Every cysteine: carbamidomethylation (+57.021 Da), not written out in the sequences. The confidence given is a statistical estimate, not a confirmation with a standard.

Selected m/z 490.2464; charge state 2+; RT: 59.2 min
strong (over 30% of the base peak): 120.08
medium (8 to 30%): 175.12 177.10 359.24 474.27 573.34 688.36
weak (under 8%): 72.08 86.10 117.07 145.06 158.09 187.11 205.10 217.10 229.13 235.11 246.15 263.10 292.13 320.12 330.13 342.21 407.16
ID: SGFDVDIAR (prob. 99%)
Mods: none; Calculated monoisotopic mass: 978.4771 Da; Error: +1.2 ppm; Bond coverage: 7 of 8; Residues whose order the peaks leave open: S1-G2
What each peak is: 120.08 (F immonium); 359.24 (y3); 474.27 (y4); 175.12 (y1); 573.34 (y5); 688.36 (y6); 177.10 (int(GF-28)); 117.07 (a2); 145.06 (b2); 263.10 (int(FD)); 330.13 (int(DVD)); 72.08 (V immonium); 229.13 (y2-17); 86.10 (L/I immonium); 246.15 (y2); 205.10 (int(GF)); 235.11 (int(FD-28)); 407.16 (b4); 320.12 (int(GFD)); 292.13 (b3); 342.21 (y3-17); 158.09 (y1-17)

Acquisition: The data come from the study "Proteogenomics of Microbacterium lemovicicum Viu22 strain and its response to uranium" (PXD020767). Species sampled: Microbacterium sp. LEw-1055. Shotgun proteomics of the bacterium Microbacterium lemovicicum Viu22 exposed to 10 µM uranyl nitrate versus an untreated control, sampled at 30 min, 4 h and 24 h. Proteins were identified against a database derived from the strain's complete genome. Sample details: strain: Viu22. The enzyme used for digestion was trypsin. Acquisition instrument: Q Exactive HF.